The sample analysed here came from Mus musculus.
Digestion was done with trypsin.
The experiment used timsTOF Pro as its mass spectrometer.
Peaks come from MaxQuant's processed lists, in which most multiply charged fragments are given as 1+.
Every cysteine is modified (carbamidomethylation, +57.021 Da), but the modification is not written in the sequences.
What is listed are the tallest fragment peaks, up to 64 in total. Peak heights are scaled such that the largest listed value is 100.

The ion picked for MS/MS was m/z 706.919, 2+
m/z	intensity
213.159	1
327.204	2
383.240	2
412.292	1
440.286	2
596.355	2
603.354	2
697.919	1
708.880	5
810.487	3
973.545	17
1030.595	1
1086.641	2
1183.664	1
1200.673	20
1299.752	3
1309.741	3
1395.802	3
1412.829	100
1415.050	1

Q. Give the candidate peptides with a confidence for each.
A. LVNIYK(hib)NVVHK
Probability: 90%

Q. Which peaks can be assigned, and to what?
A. 383.240 -> y3 | 596.355 -> y5 | 810.487 -> y6 | 973.545 -> y7 | 1086.641 -> y8 | 1200.673 -> y9 | 1299.752 -> y10 | 213.159 -> b2 | 327.204 -> b3 | 440.286 -> b4 | 603.354 -> b5 | 1030.595 -> b8 | 1183.664 -> y9-NH3 | 412.292 -> a4 | 697.919 -> precursor-H2O²⁺ | 1412.829 -> precursor

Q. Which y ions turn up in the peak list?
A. y3, y5, y6, y7, y8, y9 and y10.

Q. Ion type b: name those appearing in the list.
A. b2, b3, b4, b5 and b8.

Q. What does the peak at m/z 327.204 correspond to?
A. m/z 327.204: b3, the first 3 residues (LVN), charge 1+.

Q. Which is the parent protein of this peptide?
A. 5'-3' exoribonuclease 2 (Xrn2, Q9DBR1), residues 363 to 373.